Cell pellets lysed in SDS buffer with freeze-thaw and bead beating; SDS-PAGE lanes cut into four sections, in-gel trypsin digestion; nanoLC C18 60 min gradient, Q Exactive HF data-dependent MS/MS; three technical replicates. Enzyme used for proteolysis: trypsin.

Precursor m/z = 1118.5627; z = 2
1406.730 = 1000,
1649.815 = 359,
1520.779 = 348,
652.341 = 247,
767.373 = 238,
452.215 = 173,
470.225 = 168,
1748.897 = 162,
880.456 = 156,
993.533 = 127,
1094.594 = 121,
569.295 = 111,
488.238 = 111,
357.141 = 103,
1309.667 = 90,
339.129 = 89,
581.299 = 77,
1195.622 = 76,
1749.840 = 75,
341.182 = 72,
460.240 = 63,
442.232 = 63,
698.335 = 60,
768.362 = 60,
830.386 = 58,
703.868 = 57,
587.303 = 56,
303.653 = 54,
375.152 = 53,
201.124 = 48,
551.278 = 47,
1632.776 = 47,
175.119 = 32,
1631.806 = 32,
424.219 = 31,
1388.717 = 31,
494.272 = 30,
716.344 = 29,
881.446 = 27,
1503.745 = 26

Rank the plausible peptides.
ESASLVENPNTTLIDASTAFR (prob. 99%)

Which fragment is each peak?
175.119 (y1), 494.272 (y4), 581.299 (y5), 652.341 (y6), 767.373 (y7), 880.456 (y8), 993.533 (y9), 1094.594 (y10), 1195.622 (y11), 1309.667 (y12), 1406.730 (y13), 703.868 (y13^2), 1520.779 (y14), 1649.815 (y15), 1748.897 (y16), 375.152 (b4), 488.238 (b5), 587.303 (b6), 716.344 (b7), 830.386 (b8), 1388.717 (y13-H2O), 1503.745 (y14-NH3), 1631.806 (y15-H2O), 1632.776 (y15-NH3), 357.141 (b4-H2O), 470.225 (b5-H2O), 569.295 (b6-H2O), 698.335 (b7-H2O), 460.240 (a5), 201.124 (internal-SL)

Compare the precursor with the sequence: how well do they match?
The m/z should be 1118.5582 in theory, so the error is +4.0 ppm.

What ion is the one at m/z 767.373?
Ion y7 is the peak at m/z 767.373: the last 7 residues (DASTAFR), charge 1+.